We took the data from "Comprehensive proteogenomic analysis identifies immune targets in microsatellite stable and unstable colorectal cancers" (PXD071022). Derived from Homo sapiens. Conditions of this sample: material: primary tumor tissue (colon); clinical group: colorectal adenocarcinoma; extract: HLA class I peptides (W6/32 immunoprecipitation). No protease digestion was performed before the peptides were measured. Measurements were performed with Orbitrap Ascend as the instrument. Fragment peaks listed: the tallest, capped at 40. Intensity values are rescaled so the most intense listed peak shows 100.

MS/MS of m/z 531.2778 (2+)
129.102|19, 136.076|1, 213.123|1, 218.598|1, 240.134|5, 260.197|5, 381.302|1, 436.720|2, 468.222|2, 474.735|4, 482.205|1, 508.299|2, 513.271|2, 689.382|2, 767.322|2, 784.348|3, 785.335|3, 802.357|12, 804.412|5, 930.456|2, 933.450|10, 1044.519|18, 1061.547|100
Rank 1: KEDVNSEKL (0.95)
PTMs: none | Theoretical neutral mass: 1060.5401 Da | Precursor error: +0.9 ppm | Explained intensity: 72% | Bonds covered: 5 of 8 | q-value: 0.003 | Stretches of unproven order: V4-E7
Fragment annotation:
129.102|19 = n/a, 136.076|1 = n/a, 213.123|1 = n/a, 218.598|1 = n/a, 240.134|5 = b2-H2O, 260.197|5 = y2, 381.302|1 = n/a, 436.720|2 = n/a, 468.222|2 = n/a, 474.735|4 = n/a, 482.205|1 = n/a, 508.299|2 = n/a, 513.271|2 = n/a, 689.382|2 = y6, 767.322|2 = n/a, 784.348|3 = b7-H2O, 785.335|3 = b7-NH3, 802.357|12 = b7, 804.412|5 = y7, 930.456|2 = b8, 933.450|10 = y8, 1044.519|18 = n/a, 1061.547|100 = parent